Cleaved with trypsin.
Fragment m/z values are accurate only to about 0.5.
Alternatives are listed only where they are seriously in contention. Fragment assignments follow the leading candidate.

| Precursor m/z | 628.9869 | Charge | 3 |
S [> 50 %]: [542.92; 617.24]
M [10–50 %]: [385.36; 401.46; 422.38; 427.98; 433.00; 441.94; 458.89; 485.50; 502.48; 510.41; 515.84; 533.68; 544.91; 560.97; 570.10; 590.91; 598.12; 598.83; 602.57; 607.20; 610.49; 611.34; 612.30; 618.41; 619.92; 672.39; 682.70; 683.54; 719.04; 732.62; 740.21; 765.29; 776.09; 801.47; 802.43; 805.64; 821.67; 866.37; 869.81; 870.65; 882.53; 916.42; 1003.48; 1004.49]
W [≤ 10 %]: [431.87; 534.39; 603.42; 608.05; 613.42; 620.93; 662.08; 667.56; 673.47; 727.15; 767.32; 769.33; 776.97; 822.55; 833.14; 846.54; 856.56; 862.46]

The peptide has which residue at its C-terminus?
Arginine, written R.

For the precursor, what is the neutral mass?
From (m/z − 1.00728) × 3 we get 1883.939 Da.

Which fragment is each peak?
b7++ 385.36, y6++ 401.46, b8++ 441.94, b9++ or y12+++ 485.50, y8++ 502.48, b10++ 542.92, b7 769.33, y6 801.47, y6 13C 802.43, y14++ 821.67, b8 882.53, y7 916.42, y8 1003.48, y8 13C 1004.49

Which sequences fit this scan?
QDSTVTHISDQTIQRR [0.85]

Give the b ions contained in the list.
b7, b8 and b10.

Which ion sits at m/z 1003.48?
The ion y8 gives the peak at m/z 1003.48; it corresponds to the last 8 residues (SDQTIQRR), charge 1+.

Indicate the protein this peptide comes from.
RNA helicase (A0A8W8J150), residues 908 to 923.

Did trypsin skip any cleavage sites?
Cleavage did not occur after R15; the total is 1.